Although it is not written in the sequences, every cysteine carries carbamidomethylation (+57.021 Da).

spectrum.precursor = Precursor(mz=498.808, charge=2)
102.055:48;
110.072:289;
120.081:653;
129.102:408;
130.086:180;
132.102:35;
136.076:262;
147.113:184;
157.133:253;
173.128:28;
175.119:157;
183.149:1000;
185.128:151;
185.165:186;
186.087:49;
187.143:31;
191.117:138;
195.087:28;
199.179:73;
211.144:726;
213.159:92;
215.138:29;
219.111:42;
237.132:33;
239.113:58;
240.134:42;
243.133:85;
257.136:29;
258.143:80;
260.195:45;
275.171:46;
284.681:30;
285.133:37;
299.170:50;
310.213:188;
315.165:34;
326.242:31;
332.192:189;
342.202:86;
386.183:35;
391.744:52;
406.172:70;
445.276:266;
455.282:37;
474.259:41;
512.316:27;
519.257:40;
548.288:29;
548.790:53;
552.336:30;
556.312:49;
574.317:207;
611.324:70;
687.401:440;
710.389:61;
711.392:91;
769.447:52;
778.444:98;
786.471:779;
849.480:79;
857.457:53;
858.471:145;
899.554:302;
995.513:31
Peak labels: 147.113 y1, 275.171 y2, 332.192 y3, 445.276 y4, 574.317 y5, 687.401 y6, 786.471 y7, 899.554 y8, 211.144 b2, 310.213 b3, 552.336 b5, 129.102 y1-H2O, 130.086 y1-NH3, 258.143 y2-NH3, 315.165 y3-NH3, 556.312 y5-H2O, 769.447 y7-NH3, 183.149 a2, 185.165 LV-CO internal, 186.087 GQ internal, 213.159 LV internal, 215.138 IE-CO internal, 243.133 IE internal, 299.170 LGQ internal, 326.242 LVI internal, 342.202 VIE internal, 455.282 LVIE internal, 102.055 immonium E
Best candidate: PLVIELGQK
Reliability: 99%
Runners-up: n/a
Chemical formula: C46H81N11O13
Explained intensity: 63%
Backbone bonds with an ion: 8 of 8
Protein's organism: Mus musculus
Termini: one end was not made by the enzyme
Residues the ladder does not order: none

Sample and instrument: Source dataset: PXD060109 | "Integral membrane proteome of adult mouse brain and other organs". The sample was prepared from Mus musculus. The sample: genotype: wild type; material: spleen; extract: integral membrane fraction (carbonate-extracted); time: adult. The enzyme used for digestion was trypsin.